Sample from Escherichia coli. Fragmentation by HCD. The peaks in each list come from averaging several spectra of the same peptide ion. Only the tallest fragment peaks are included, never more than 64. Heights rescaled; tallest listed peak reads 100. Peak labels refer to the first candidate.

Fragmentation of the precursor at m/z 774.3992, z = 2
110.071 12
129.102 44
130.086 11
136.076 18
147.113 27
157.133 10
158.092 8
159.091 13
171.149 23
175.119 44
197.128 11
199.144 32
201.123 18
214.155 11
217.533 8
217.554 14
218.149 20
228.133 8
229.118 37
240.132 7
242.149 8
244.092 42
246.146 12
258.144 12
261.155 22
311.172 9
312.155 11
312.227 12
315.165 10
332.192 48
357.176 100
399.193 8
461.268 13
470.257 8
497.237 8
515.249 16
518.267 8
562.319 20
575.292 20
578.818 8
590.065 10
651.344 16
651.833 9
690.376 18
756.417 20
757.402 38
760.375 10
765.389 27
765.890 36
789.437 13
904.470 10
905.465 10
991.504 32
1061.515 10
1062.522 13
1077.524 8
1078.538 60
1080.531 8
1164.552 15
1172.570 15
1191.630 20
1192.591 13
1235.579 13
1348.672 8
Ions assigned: 147.113 y1+, 218.149 y2+, 332.192 y3+, 461.268 y4+, 562.319 y5+, 690.376 y6+, 789.437 y7+, 904.470 y8+, 991.504 y9+, 1078.538 y10+, 1191.630 y11+, 229.118 b2+, 357.176 b3+, 470.257 b4+, 129.102 y1-H2O+, 130.086 y1-NH3+, 315.165 y3-NH3+, 1061.515 y10-NH3+, 651.344 y12-H2O++, 651.833 y12-NH3++, 201.123 a2+, 765.389 precursor-H2O++, 765.890 precursor-NH3++, 214.155 internal-QL-CO, 228.133 internal-VQ, 242.149 internal-QL, 244.092 internal-DQ, 905.465 y8+ M+1, 1062.522 y10-NH3+ M+1
Candidates:
  IDQLSSDVQTL(ox)NAK (confidence 0.99)
Modified residues: oxidation on L11; Chemical formula: C64H110N18O26; Explained intensity: 58%; Taxon: Escherichia coli